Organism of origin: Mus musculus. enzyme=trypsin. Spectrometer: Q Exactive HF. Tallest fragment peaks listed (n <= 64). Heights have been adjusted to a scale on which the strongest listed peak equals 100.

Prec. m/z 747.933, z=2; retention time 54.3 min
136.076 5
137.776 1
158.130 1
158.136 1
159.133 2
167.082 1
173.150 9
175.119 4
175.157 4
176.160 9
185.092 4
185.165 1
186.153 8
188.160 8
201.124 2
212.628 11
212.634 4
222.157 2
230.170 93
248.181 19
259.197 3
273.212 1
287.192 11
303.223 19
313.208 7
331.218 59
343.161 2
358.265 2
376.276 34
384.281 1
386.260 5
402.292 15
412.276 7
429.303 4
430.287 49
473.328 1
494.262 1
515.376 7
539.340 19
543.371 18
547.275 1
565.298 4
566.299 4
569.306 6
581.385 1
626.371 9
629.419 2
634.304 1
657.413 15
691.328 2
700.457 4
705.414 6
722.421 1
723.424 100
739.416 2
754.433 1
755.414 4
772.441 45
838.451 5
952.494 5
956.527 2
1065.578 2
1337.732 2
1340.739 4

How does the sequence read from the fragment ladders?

Converting the precursor at m/z 747.933 (2+) to neutral mass gives 1493.851 Da.

Start at 19.018 (water plus a proton) and follow the y series from the C-terminus:
y1 376.276: +357.258 = K(+229.16)
y2 539.340: +163.064 = Y
y3 626.371: +87.031 = S
y4 723.424: +97.053 = P
y5 838.451: +115.027 = D
y6 952.494: +114.043 = N
y7 1065.578: +113.084 = L/I
Spacing between the final y ion and MH+: 429.28 = a gap that fits L/I + S, or T + V, after taking off the terminal +229.16 (order open)

Beginning at a proton (1.007), read the b ions from the N-terminus:
b1 331.218: +330.211 = T with the terminal +229.16
b2 430.287: +99.069 = V
b3 543.371: +113.084 = L/I
b4 657.413: +114.042 = N
b5 772.441: +115.028 = D
b7 956.527: +184.086 = a gap that fits P + S (order open)
What remains between the final b ion and the whole peptide (MH+, less water)? 520.32 = a gap that fits K(+229.16) + Y (order open)

The matched peptide reads [+229.1629]-TVINDPSYK[+229.1629] and has a calculated mass of 1493.850 Da. The ladders do not distinguish L from I.

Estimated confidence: 0.99
Ions assigned:
y1+: 376.276
y2+: 539.340
y3+: 626.371
y4+: 723.424
y5+: 838.451
y6+: 952.494
y7+: 1065.578
b1+: 331.218
b2+: 430.287
b3+: 543.371
b4+: 657.413
b5+: 772.441
b7+: 956.527
y1-H2O+: 358.265
y4-H2O+: 705.414
b2-H2O+: 412.276
b5-H2O+: 754.433
b5-NH3+: 755.414
a1+: 303.223
a2+: 402.292
a3+: 515.376
a4+: 629.419
precursor-NH3++: 739.416
PS-H2O internal: 167.082
PS internal: 185.092
IND internal: 343.161
imm(Y): 136.076
whole tag: 230.170